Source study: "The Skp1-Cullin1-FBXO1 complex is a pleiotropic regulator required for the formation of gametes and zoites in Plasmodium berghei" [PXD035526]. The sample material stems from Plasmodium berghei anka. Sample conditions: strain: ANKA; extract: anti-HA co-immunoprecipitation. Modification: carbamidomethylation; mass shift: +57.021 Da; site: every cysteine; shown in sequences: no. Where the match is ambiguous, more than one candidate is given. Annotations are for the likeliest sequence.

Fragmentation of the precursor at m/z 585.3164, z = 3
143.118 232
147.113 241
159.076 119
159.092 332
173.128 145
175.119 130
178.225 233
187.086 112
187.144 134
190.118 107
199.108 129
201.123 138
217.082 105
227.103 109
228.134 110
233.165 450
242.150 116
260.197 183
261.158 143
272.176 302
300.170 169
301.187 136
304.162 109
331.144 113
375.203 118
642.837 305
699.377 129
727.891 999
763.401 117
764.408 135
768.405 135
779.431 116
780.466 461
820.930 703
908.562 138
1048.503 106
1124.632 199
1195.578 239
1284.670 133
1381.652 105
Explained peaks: 147.113 is y(1) +K, 260.197 is y(2) +I, 780.466 is y(6), 908.562 is y(7) +K, 1124.632 is y(9) +SE, 1284.670 is y(10) +C, 642.837 is y(10)++, 699.377 is y(11)++ +L, 727.891 is y(12)++ +G, 820.930 is y(13)++ +W, 300.170 is b(2) +IW, 272.176 is a(2), 217.082 is internal SE, 233.165 is internal FI-CO, 261.158 is internal FI, 331.144 is internal GLC, 159.092 is imm W
Best candidate: IWGLCSEKPLYFIK
Match probability: 0.99
Modifications: only the fixed ones
Elemental formula: C85H128N18O20S
Monoisotopic mass: 1752.9273 Da
Mass error: +0.0 ppm
Explained intensity: 62%
Measured neutral mass: 1752.927 Da